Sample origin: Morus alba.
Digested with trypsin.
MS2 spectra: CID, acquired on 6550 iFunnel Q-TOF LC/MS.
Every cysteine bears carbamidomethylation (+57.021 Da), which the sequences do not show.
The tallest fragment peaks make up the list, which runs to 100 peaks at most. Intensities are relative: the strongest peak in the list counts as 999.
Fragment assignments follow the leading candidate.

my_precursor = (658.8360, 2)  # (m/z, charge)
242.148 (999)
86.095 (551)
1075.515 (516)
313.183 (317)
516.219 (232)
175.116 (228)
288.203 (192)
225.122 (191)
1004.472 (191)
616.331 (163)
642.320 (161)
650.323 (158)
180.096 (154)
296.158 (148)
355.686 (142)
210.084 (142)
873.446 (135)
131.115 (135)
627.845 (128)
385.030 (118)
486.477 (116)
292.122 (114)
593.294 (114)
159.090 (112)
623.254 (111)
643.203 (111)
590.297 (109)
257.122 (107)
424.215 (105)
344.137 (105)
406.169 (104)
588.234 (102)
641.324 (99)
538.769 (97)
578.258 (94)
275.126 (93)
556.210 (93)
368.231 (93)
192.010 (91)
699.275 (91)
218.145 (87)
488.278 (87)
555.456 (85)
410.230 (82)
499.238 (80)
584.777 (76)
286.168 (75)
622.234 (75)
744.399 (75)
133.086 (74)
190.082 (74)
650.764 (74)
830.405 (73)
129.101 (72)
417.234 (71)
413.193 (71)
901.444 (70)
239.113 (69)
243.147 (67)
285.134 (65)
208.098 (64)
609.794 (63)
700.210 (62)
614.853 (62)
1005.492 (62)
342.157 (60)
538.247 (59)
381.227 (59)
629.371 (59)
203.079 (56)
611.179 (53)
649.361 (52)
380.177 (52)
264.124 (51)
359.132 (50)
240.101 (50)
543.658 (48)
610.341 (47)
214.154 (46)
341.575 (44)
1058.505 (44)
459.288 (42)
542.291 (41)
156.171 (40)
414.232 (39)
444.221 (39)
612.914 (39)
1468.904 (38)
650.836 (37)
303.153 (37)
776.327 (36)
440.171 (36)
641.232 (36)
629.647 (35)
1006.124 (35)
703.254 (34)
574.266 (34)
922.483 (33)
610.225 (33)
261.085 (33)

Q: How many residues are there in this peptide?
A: 11 amino acid residues.

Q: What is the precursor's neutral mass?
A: 1315.657 Da [(m/z − 1.00728) × 2].

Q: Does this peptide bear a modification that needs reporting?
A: The answer is no.

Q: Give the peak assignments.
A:
242.15: b2
86.10: imm. L/I
1075.52: y9
313.18: b3
175.12: y1
288.20: y2
225.12: b2-NH3
1004.47: y8
616.33: y5
650.32: parent-NH3++
296.16: b3-NH3
873.45: y7
593.29: y10-H2O++
257.12: internal-QQ
488.28: y4
744.40: y6
417.23: y3
214.15: a2
1058.51: y9-NH3
444.22: b4

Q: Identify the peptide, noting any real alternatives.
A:
1. LQAMEQQAELR: 0.99

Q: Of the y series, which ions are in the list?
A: y1, y2, y3, y4, y5, y6, y7, y8 and y9.

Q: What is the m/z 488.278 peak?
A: The peak at m/z 488.278 is the ion y4, which here means the last 4 residues (AELR), charge 1+.

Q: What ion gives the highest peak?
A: That peak, m/z 242.148, is b2: the first 2 residues (LQ), charge 1+.